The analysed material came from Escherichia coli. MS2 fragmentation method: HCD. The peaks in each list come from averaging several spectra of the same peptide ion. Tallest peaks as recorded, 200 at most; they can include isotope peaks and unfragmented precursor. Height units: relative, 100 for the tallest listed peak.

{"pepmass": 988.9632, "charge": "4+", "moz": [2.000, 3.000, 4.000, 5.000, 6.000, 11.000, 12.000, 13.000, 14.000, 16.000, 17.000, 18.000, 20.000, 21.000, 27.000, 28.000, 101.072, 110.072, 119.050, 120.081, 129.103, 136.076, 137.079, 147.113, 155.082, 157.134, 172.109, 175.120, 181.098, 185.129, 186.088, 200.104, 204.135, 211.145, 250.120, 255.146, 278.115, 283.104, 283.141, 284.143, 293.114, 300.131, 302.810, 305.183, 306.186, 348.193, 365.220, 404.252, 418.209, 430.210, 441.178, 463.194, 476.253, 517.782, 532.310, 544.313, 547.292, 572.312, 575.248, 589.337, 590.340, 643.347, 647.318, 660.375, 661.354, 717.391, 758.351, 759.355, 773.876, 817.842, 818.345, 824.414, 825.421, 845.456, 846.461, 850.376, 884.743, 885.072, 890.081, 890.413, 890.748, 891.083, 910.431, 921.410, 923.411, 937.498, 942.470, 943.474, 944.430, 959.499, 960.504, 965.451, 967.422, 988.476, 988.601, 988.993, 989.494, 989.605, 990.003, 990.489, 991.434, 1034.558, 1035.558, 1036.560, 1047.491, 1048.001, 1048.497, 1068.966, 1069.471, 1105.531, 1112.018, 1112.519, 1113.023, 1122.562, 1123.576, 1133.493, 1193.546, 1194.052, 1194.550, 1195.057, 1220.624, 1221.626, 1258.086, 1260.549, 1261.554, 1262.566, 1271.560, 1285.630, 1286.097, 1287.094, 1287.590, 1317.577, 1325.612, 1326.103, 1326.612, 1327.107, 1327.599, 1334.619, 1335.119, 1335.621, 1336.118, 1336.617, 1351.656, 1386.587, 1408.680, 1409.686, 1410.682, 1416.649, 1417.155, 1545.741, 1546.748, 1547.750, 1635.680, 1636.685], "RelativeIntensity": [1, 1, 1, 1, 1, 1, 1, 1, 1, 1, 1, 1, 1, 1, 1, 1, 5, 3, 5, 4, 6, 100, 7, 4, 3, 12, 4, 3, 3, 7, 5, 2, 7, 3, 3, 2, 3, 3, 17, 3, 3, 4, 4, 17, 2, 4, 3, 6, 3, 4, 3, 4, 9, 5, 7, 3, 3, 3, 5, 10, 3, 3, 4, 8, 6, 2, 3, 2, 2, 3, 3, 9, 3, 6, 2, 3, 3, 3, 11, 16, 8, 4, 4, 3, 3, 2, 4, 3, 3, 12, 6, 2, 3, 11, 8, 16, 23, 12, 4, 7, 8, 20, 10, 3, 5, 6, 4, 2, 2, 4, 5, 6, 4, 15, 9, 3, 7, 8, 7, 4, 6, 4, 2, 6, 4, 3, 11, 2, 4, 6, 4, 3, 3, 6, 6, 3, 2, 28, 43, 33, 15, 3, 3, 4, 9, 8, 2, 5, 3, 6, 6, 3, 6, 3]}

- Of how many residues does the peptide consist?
  A total of 34 residues.

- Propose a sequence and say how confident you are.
  AIYQLAGQNYYPGQYEFQC[Carbamidomethyl]LHGMGEPLYEQVTGK (prob. 0.99)

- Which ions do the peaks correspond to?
  - 101.07: immonium Q
- 110.07: immonium H
- 120.08: immonium F
- 129.10: y1-18
- 136.08: immonium Y
- 137.08: immonium Y M+1
- 147.11: y1
- 155.08: internal PG
- 157.13: a2
- 185.13: b2
- 186.09: internal GQ
- 204.14: y2
- 211.15: internal PL
- 250.12: internal NY-28
- 278.12: internal NY
- 283.14: internal PGQ
- 284.14: internal PGQ M+1
- 293.11: internal YE
- 300.13: internal GQN
- 305.18: y3
- 306.19: y3 M+1
- 348.19: b3
- 404.25: y4
- 441.18: internal NYY
- 463.19: internal GQNY
- 476.25: b4
- 517.78: y9(2+)
- 532.31: y5
- 572.31: b5-17
- 575.25: internal PGQYE
- 589.34: b5
- 590.34: b5 M+1
- 643.35: b6-17
- 660.38: b6
- 661.35: y6
- 717.39: b7
- 824.41: y7
- 825.42: y7 M+1
- 845.46: b8
- 846.46: b8 M+1
- 890.08: y23(3+)
- 890.41: y23(3+) M+1
- 890.75: y23(3+) M+2
- 891.08: y23(3+) M+3
- 937.50: y8
- 942.47: b9-17
- 943.47: b9-17 M+1
- 944.43: y24(3+)
- 959.50: b9
- 960.50: b9 M+1
- 965.45: y17-17(2+)
- 1034.56: y9
- 1035.56: y9 M+1
- 1036.56: y9 M+2
- 1047.49: y18(2+)
- 1048.00: y18(2+) M+1
- 1048.50: y18(2+) M+2
- 1105.53: b10-17
- 1112.02: y19(2+)
- 1112.52: y19(2+) M+1
- 1113.02: y19(2+) M+2
- 1122.56: b10
- 1123.58: b10 M+1
- 1193.55: y20(2+)
- 1194.05: y20(2+) M+1
- 1194.55: y20(2+) M+2
- 1195.06: y20(2+) M+3
- 1220.62: y11
- 1221.63: y11 M+1
- 1285.63: b11
- 1286.10: y22(2+)
- 1325.61: y23-18(2+)
- 1326.10: y23-17(2+)
- 1326.61: y23-17(2+) M+1
- 1327.11: y23-17(2+) M+2
- 1327.60: y23-17(2+) M+3
- 1334.62: y23(2+)
- 1335.12: y23(2+) M+1
- 1335.62: y23(2+) M+2
- 1336.12: y23(2+) M+3
- 1351.66: y12
- 1408.68: y13
- 1409.69: y13 M+1
- 1410.68: y13 M+2
- 1545.74: y14
- 1546.75: y14 M+1
- 1547.75: y14 M+2

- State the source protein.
  Bifunctional protein PutA (putA, P09546), residues 494 to 527.